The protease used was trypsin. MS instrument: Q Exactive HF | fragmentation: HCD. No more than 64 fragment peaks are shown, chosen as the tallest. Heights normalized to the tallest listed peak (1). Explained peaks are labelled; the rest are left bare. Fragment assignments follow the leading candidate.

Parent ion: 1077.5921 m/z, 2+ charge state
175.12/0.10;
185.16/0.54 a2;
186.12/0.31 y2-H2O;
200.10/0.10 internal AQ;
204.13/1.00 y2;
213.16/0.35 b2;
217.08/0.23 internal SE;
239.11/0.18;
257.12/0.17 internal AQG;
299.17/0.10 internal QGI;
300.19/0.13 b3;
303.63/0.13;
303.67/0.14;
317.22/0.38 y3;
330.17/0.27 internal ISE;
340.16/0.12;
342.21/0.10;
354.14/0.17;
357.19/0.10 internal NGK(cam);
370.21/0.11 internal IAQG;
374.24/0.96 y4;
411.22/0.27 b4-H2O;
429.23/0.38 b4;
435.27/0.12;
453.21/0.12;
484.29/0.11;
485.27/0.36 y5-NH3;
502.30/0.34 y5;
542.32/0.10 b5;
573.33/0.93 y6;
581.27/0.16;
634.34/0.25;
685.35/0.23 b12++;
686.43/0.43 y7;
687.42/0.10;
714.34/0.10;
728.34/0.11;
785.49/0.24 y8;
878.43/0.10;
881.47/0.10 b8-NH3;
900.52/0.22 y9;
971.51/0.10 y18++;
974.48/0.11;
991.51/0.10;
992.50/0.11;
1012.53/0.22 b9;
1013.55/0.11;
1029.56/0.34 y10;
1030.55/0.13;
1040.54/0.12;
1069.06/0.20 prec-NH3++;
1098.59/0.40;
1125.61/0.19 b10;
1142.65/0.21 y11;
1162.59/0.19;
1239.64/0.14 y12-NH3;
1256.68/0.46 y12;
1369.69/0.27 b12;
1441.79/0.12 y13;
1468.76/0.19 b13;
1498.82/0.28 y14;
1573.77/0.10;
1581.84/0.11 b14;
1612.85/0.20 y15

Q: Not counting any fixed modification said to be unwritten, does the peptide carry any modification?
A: Yes. Modification(s): carbamidomethylation on K8.

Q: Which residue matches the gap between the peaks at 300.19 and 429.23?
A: Difference 129.04, in line with glutamate (E) (residue mass 129.04).

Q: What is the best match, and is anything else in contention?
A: VISELNGK(cam)NIEDVIAQGIGK
Reliability: 90%

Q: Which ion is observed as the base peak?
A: It is y2 at m/z 204.13: the last 2 residues (GK), charge 1+.